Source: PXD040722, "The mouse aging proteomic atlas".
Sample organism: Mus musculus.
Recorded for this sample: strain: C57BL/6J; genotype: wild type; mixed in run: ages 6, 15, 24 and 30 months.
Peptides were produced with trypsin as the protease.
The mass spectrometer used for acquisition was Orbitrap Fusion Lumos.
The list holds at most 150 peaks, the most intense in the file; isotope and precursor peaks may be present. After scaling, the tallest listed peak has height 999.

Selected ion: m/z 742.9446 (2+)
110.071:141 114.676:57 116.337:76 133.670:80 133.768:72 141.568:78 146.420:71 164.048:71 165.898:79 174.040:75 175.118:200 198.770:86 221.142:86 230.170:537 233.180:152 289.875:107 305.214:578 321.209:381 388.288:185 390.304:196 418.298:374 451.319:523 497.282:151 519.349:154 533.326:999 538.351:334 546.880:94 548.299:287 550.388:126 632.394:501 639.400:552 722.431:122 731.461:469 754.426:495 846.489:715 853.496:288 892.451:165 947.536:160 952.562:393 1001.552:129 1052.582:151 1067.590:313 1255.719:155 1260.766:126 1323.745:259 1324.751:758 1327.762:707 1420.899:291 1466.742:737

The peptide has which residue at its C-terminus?
Lysine, i.e. K.

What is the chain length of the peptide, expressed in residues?
8 residues.

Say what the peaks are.
mz,ion
533.326,b2
846.489,b5
305.214,whole tag
639.400,y3
451.319,y1
632.394,b3
754.426,y4
731.461,b4
952.562,y6
418.298,b1
538.351,y2
1067.590,y7
853.496,y5
390.304,a1
947.536,b6

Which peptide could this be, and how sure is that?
{"[TMTpro]-LDVVDTSK[TMTpro]": "99%"}

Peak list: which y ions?
y1, y2, y3, y4, y5, y6 and y7.